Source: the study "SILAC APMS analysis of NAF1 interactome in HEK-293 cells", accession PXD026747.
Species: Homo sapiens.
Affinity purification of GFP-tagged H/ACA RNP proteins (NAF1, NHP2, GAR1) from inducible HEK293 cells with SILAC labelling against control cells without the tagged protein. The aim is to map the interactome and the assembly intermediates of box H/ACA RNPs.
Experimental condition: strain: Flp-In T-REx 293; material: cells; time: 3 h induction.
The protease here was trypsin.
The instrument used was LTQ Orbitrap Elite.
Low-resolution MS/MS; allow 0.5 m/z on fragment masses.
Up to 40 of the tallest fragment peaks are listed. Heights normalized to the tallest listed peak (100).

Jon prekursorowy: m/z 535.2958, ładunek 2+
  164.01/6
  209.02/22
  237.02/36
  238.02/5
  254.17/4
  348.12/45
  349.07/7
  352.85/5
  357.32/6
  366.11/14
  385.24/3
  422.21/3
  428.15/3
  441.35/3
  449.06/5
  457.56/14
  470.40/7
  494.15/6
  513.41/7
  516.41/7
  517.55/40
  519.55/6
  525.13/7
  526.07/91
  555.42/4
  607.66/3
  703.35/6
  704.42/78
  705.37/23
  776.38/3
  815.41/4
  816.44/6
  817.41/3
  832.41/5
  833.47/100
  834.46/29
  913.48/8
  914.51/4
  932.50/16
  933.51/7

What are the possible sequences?
HVEPGNAAIR(+6.02) [0.99]

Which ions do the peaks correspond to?
833.47 [y8+]; 526.07 [precursor-H2O++]; 704.42 [y7+]; 348.12 [b3-H2O+]; 237.02 [b2+]; 834.46 [y8+ isotope]; 209.02 [a2+]; 932.50 [y9+]; 366.11 [b3+]; 933.51 [y9+ isotope]; 816.44 [y8-NH3+]; 164.01 [y1-NH3+]; 352.85 [y7++]; 815.41 [y8-H2O+]; 817.41 [y8-NH3+ isotope]; 776.38 [b8+]

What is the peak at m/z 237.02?
m/z 237.02 is b2+: the first 2 residues (HV), charge 1+.

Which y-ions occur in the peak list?
y7, y8 and y9.

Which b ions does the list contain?
b2, b3 and b8.